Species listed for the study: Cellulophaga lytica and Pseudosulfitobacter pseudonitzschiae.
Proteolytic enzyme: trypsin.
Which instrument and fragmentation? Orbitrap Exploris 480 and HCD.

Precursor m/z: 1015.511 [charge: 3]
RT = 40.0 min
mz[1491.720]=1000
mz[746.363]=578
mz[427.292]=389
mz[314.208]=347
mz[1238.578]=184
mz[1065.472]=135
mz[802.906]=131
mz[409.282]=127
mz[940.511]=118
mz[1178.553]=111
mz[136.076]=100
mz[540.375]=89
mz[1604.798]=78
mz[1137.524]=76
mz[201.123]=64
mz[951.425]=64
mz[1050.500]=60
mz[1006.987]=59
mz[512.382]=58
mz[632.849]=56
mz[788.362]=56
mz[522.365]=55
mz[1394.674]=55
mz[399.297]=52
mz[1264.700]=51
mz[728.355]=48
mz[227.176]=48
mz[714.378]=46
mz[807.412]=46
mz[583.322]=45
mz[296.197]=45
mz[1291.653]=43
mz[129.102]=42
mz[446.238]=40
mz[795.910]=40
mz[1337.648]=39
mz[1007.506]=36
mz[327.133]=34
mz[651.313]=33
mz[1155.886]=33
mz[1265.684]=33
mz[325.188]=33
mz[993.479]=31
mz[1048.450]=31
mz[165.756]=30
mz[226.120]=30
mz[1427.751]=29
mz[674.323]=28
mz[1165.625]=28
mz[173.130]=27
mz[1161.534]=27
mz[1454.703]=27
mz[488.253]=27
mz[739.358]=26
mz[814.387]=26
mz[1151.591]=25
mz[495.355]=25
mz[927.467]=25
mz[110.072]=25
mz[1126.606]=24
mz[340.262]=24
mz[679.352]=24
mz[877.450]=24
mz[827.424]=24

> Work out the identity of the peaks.
mz,ion
446.238,y4+
674.323,y6+
788.362,y7+
951.425,y8+
1065.472,y9+
1178.553,y10+
1291.653,y11+
1454.703,y12+
1238.578,y21++
827.424,b7+
940.511,b8+
1165.625,b11+
583.322,b11++
1264.700,b12+
632.849,b12++
1427.751,b13+
714.378,b13++
795.910,b14++
877.450,b15++
129.102,y1-H2O+
1048.450,y9-NH3+
1161.534,y10-NH3+
226.120,int PAG
325.188,int PAGV
488.253,int PAGVY
651.313,int PAGVYY
136.076,immonium Y

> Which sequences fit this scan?
VINKNEELPAGVYYYIINYNNNGQNK
Conf.: confident
Alternative assignments: none

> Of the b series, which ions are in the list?
b7, b8, b11, b12, b13, b14 and b15.

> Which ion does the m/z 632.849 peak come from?
m/z 632.849 is assigned as b12++, that is, the first 12 residues (VINKNEELPAGV), charge 2+.

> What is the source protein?
Conserved repeat domain protein (Celly_0085, F0RFW0, Cellulophaga lytica), residues 2231 to 2256.